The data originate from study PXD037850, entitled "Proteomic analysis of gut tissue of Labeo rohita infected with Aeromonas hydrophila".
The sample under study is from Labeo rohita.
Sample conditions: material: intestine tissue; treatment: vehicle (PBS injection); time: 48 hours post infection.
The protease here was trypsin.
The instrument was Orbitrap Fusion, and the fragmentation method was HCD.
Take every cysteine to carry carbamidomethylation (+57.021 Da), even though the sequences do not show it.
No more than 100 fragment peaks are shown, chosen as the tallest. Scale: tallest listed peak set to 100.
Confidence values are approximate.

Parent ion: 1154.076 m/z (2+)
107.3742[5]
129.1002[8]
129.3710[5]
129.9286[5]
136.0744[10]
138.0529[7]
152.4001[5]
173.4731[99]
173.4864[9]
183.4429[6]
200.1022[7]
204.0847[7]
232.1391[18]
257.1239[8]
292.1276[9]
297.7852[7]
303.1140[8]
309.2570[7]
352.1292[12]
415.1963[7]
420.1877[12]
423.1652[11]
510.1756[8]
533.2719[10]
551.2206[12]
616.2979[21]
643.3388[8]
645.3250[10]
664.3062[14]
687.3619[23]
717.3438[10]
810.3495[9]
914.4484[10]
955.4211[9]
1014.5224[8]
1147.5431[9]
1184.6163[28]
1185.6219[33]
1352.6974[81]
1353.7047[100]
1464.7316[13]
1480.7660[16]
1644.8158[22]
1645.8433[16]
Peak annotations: 136.0744: imm(Y); 232.1391: y2; 257.1239: GAQ internal; 292.1276: YGA internal; 352.1292: b3; 423.1652: b4; 551.2206: b5; 616.2979: y6; 664.3062: b6; 717.3438: y7; 810.3495: b7-NH3; 955.4211: b8; 1184.6163: y12; 1185.6219: y12 M+1; 1352.6974: y14; 1353.7047: y14 M+1; 1480.7660: y15
Candidate sequences:
  MYGAQIYQPAPVTGLTPTADGR (probable)
Formula: C102H159N27O32S
Calculated mass: 2306.1365 Da
Bonds covered: 10 of 21
Protein match: Dimethylglycine mitochondrial (ROHU_035421, A0A498MPE4)
Residues: 206-227
Taxon: Labeo rohita
Neutral mass: 2306.137 Da